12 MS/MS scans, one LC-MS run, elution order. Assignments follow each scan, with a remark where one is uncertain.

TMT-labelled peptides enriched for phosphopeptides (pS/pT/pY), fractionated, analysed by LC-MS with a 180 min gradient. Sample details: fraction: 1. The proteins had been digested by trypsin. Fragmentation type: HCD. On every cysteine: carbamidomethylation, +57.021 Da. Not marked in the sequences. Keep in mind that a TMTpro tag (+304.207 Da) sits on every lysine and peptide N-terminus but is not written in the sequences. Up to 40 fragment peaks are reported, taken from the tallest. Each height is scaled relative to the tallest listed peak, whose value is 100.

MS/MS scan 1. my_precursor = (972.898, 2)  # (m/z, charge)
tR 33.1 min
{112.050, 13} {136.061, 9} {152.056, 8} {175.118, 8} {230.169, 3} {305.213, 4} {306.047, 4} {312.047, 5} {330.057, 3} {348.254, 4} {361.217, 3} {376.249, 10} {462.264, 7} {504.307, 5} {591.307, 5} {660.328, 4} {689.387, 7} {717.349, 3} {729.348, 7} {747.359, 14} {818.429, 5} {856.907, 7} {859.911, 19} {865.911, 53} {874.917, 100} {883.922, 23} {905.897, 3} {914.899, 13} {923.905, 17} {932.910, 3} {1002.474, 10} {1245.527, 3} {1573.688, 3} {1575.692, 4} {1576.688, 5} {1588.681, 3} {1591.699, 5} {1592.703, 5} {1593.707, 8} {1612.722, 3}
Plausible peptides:
  AQGQES(ph)DSS(ph)ETSVR (strong)
  AQGQES(ph)DS(ph)SETSVR (very weak)
Share of listed intensity explained: 25%
Fragment assignments (best match): y1+ (175.12); cleaved tag (305.21); a1+ (348.25); y3+ (361.22); b1+ (376.25); y4+ (462.26); b2+ (504.31); y5+ (591.31); y6-H3PO4+ (660.33); b4+ (689.39); y7-H3PO4+ (747.36); b5+ (818.43); precursor-H3PO4++ (923.91); b7-H3PO4+ (1002.47)

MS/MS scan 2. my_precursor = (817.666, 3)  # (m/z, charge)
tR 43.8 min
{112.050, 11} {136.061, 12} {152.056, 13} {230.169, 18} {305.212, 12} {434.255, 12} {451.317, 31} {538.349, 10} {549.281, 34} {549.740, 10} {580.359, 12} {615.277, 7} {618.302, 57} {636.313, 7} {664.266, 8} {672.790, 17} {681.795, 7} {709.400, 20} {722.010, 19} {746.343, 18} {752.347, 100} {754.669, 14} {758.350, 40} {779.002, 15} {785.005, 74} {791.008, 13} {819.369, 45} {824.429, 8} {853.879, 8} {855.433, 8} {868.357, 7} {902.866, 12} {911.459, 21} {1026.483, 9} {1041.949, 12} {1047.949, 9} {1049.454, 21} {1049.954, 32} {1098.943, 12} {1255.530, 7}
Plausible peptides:
  EDS(ph)PERCS(ph)DSDEEK (very strong)
Share of listed intensity explained: 47% | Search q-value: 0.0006
Fragment assignments: cleaved tag (305.21); b1+ (434.26); y1+ (451.32); b2+ (549.28); b6++ (549.74); y2+ (580.36); b3-H3PO4+ (618.30); b8-H3PO4++ (664.27); y3+ (709.40); precursor-H3PO4+++ (785.01); y11-H3PO4++ (819.37); y4+ (824.43); y11++ (868.36); y12-H3PO4++ (902.87); y5+ (911.46); y6+ (1026.48); y8-H3PO4+ (1255.53)

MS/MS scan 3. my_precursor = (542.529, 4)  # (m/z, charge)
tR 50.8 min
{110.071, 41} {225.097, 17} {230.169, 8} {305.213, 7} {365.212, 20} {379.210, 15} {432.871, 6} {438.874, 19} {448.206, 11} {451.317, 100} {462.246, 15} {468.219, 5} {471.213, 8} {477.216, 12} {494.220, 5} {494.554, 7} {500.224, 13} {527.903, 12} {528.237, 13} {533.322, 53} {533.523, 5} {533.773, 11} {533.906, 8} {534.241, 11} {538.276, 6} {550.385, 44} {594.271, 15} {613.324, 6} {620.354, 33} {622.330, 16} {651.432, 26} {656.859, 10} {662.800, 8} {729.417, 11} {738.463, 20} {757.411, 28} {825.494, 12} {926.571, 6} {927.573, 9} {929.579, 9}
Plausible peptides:
  IDSHPS(ph)PSHSSTVK (strong)
Share of listed intensity explained: 71% | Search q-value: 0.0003
Fragment assignments: imm. H (110.07); SH internal (225.10); cleaved tag (305.21); b4++ (379.21); b9+++ (448.21); y1+ (451.32); b6-H3PO4++ (462.25); b10+++ (477.22); b2+ (533.32); precursor-NH3++++ (538.28); y2+ (550.39); b8-H2O++ (594.27); b3+ (620.35); y3+ (651.43); y10-H3PO4++ (656.86); b9-H2O++ (662.80); a4+ (729.42); y4+ (738.46); b4+ (757.41); y5+ (825.49)

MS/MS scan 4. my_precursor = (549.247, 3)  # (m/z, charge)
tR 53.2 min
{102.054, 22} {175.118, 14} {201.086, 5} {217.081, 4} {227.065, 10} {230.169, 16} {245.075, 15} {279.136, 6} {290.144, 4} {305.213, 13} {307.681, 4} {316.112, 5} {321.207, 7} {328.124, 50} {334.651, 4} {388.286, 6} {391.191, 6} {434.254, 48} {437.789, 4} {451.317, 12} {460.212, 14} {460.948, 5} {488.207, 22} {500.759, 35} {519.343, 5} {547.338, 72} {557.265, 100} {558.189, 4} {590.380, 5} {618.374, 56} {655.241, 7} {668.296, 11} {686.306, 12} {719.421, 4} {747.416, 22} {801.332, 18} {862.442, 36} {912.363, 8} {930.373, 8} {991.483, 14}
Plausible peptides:
  ELAEDEPS(ph)TDR (strong)
Share of listed intensity explained: 81% | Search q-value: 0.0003
Fragment assignments: imm. E (102.05); y1+ (175.12); AE internal (201.09); TD internal (217.08); ED-H2O internal (227.07); ED internal (245.08); y5-H3PO4++ (279.14); y2+ (290.14); cleaved tag (305.21); AED internal (316.11); y5++ (328.12); y3+ (391.19); b1+ (434.25); y4-H3PO4+ (460.21); a2+ (519.34); b2+ (547.34); y5-H3PO4+ (557.27); y4+ (558.19); a3+ (590.38); b3+ (618.37); y5+ (655.24); y6-H3PO4+ (686.31); a4+ (719.42); b4+ (747.42); y7-H3PO4+ (801.33); b5+ (862.44); y8-H3PO4+ (930.37); b6+ (991.48)

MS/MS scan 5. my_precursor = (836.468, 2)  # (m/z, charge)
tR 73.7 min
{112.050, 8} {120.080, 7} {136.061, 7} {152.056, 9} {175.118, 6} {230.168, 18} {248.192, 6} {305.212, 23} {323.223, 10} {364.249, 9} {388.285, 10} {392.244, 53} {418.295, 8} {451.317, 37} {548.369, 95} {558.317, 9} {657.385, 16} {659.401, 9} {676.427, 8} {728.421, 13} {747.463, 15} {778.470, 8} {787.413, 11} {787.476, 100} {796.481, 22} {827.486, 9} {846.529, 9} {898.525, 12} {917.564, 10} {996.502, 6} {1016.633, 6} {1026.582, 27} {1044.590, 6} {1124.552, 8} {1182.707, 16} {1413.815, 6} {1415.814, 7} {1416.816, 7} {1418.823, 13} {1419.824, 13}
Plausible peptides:
  SPS(ph)VAVAQPK (very strong)
Share of listed intensity explained: 73% | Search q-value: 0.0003
Fragment assignments: cleaved tag (305.21); a1+ (364.25); b1+ (392.24); y1+ (451.32); y2+ (548.37); b3-H3PO4+ (558.32); b4-H3PO4+ (657.39); y3-NH3+ (659.40); y3+ (676.43); b5-H3PO4+ (728.42); y4+ (747.46); precursor-H3PO4++ (787.48); b6-H3PO4+ (827.49); y5+ (846.53); b7-H3PO4+ (898.53); y6+ (917.56); b7+ (996.50); y7+ (1016.63); b8-H3PO4+ (1026.58); b8+ (1124.55); y9-H3PO4+ (1182.71)

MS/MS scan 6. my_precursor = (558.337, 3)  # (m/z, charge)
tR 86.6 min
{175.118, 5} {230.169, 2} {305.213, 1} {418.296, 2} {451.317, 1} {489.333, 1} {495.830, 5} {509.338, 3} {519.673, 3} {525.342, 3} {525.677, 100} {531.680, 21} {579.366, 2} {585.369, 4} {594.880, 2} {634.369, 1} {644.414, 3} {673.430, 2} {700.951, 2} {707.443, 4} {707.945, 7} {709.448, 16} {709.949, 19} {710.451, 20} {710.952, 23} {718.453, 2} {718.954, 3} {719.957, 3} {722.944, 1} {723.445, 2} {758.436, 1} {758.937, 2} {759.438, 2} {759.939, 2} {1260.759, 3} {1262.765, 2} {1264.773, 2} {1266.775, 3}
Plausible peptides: no peptide assigned

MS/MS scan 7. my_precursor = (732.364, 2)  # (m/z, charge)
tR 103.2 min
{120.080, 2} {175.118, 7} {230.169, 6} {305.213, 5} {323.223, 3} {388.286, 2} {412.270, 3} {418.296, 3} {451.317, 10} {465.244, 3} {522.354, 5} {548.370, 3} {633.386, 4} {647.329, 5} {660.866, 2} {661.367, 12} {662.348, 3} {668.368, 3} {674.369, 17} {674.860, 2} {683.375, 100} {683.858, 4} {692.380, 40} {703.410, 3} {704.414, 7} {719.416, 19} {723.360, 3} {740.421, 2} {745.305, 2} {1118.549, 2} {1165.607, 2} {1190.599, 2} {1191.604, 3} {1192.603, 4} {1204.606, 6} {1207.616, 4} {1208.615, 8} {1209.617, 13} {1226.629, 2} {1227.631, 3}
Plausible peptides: none found

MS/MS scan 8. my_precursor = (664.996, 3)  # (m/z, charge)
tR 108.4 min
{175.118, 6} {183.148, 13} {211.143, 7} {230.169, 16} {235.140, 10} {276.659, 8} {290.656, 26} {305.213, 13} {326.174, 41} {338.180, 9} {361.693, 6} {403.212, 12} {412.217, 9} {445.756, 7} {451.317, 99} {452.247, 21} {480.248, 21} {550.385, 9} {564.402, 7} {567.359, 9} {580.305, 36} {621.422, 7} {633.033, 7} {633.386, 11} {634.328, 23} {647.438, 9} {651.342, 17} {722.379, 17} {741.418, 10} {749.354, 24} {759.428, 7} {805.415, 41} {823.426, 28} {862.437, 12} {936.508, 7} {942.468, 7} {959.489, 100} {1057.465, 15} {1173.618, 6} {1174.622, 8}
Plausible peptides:
  M(ox)QAATLPLDNIS(ph)YR (strong)
Share of listed intensity explained: 55% | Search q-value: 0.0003
Fragment assignments: y1+ (175.12); LP-CO internal (183.15); LP internal (211.14); cleaved tag (305.21); y2+ (338.18); b1+ (452.25); y8-H3PO4++ (480.25); b2+ (580.31); b3+ (651.34); b4+ (722.38); y6-H3PO4+ (749.35); b5-CH4SO+ (759.43); b5-H2O+ (805.42); b5+ (823.43); y7-H3PO4+ (862.44); b6+ (936.51); y8-H3PO4+ (959.49); y8+ (1057.47); y10-H3PO4+ (1173.62); y10-H3PO4+ iso1 (1174.62)

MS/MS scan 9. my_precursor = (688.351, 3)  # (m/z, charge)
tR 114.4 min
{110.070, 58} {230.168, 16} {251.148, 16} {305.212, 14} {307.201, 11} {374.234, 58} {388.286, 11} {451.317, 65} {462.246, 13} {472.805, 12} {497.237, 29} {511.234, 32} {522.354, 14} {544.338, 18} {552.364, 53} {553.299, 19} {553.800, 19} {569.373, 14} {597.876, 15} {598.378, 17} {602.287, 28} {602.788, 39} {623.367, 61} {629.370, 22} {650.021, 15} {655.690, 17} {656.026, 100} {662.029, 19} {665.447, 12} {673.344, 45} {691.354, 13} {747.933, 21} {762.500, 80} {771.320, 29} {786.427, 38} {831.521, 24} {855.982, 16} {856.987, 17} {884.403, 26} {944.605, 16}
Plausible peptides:
  S(ph)PSDLHIS(ph)PLTK (strong)
Share of listed intensity explained: 57% | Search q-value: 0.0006
Fragment assignments: imm. H (110.07); LH internal (251.15); cleaved tag (305.21); y1+ (451.32); b6-H3PO4++ (462.25); y6-H3PO4++ (472.81); b6++ (511.23); y2+ (552.36); y8-H3PO4++ (597.88); y8-H3PO4++ iso1 (598.38); b8-H3PO4++ (602.29); b8-H3PO4++ iso1 (602.79); precursor-H3PO4+++ (655.69); y3+ (665.45); b4-H3PO4+ (673.34); y4+ (762.50); b4+ (771.32); b5-H3PO4+ (786.43); y5-H3PO4+ (831.52); b5+ (884.40); y6-H3PO4+ (944.61)

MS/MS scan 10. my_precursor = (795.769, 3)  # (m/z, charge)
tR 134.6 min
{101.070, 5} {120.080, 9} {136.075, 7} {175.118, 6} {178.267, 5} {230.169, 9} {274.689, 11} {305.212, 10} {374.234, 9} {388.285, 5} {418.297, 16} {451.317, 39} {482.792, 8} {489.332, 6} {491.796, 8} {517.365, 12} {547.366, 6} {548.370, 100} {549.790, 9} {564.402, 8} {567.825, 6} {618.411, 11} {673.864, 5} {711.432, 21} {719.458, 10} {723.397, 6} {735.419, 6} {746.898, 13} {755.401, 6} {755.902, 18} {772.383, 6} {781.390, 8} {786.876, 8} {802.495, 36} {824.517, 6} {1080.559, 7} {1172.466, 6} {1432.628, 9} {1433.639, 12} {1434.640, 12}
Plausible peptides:
  LVTTT(ph)PTSTQFLYPK (strong)
Share of listed intensity explained: 60% | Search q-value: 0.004 | Specificity: one end was not made by the enzyme
Fragment assignments: imm. Q (101.07); imm. F (120.08); imm. Y (136.08); y2++ (274.69); cleaved tag (305.21); b1+ (418.30); y1+ (451.32); b2+ (517.37); y2+ (548.37); b3+ (618.41); y3+ (711.43); b4+ (719.46); b5-H3PO4+ (802.50); y4+ (824.52); b7-H2O+ (1080.56)

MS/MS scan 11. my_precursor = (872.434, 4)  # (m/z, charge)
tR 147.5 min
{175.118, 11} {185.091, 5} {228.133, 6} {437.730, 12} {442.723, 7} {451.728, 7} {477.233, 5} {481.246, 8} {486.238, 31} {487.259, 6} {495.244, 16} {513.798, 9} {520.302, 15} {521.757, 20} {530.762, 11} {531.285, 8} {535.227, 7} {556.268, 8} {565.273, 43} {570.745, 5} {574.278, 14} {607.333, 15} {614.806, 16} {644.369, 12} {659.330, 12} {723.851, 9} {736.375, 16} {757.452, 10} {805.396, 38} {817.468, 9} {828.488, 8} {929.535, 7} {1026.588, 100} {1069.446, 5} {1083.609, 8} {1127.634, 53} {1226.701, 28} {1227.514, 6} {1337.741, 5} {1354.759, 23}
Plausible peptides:
  GSASES(ph)PSASVAEATTTDVQVTPTALLQLDR (strong)
Share of listed intensity explained: 60% | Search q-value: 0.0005
Fragment assignments: y1+ (175.12); PS internal (185.09); VQ internal (228.13); y9++ (513.80); b3+ (520.30); y4+ (531.29); b4+ (607.33); y5+ (644.37); b5+ (736.38); y6+ (757.45); b6-H3PO4+ (805.40); y7+ (828.49); y8+ (929.54); y9+ (1026.59); b8-H2O+ (1069.45); y10+ (1127.63); y11+ (1226.70); b10-H2O+ (1227.51); y12-NH3+ (1337.74); y12+ (1354.76)

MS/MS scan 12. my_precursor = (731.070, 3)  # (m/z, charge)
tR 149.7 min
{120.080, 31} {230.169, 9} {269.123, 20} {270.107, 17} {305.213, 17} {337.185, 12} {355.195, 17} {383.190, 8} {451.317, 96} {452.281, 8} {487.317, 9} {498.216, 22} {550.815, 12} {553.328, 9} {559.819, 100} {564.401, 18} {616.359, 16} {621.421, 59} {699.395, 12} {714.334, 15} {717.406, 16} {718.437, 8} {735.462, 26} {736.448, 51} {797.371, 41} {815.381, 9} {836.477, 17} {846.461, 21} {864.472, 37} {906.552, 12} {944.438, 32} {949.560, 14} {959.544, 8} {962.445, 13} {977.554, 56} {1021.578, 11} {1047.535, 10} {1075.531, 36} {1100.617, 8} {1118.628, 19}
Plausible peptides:
  S(ph)LETFLPNGINGIK (very strong)
Share of listed intensity explained: 59%
Fragment assignments: imm. F (120.08); PNG internal (269.12); cleaved tag (305.21); y1+ (451.32); b2-H3PO4+ (487.32); y2+ (564.40); b3-H3PO4+ (616.36); y3+ (621.42); b3+ (714.33); b4-H3PO4+ (717.41); y4-NH3+ (718.44); y4+ (735.46); b4-H2O+ (797.37); b4+ (815.38); b5-H3PO4+ (864.47); b5-H2O+ (944.44); b5+ (962.45); b6-H3PO4+ (977.55); a6+ (1047.54); b6+ (1075.53)